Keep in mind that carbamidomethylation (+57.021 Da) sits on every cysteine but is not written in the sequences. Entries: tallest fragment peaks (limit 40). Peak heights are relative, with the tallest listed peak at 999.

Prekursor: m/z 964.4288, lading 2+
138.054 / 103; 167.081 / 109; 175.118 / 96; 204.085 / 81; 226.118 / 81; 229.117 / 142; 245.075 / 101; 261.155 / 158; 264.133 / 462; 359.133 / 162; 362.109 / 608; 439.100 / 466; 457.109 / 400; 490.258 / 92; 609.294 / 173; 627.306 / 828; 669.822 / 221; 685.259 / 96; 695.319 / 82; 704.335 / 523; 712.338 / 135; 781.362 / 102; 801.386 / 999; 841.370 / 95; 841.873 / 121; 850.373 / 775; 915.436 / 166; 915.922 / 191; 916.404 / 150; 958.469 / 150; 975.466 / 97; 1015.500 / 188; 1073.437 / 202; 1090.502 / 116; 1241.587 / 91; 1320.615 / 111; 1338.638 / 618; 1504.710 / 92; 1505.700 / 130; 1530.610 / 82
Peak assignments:
b2+: 229.117
y3+: 261.155
int. PPS[Phospho]: 362.109
y7-H2O+: 609.294
y7+: 627.306
y14++: 669.822
int. PPS[Phospho]PPE: 685.259
y15-H3PO4++: 704.335
y17-H3PO4++: 801.386
y17-H2O++: 841.370
y17-H2O++ isotope: 841.873
y17++: 850.373
precursor-H3PO4++: 915.436
y10+: 958.469
y11+: 1015.500
y13+: 1241.587
y14+: 1338.638
y16-H3PO4+: 1504.710
Candidates:
  VEPPS[Phospho]PPEGPPHPGPDGGK (confident, 99%)
Calculated mass: 1926.8513 Da
Error: -4.3 ppm
Intensity explained: 63%
Source protein: CRACD like (CRACDL, A0A1D5Q703)
Position in protein: 380-398
Neutral mass: 1926.843 Da
Order not fixed by the main ion series: V1-E2, P3-S5, P7-E8, P10-H12, P13-D16, G17-K19

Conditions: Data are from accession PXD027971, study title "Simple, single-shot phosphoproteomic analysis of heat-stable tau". Species in the dataset: Macaca mulatta and Rattus norvegicus. The sample: material: dorsolateral prefrontal cortex; time: 19.5 years of age; age group: aged, low tau phosphorylation; extract: heat-stable fraction, TiO2 phosphopeptide enrichment. Proteins were digested with trypsin. The instrument was Q Exactive.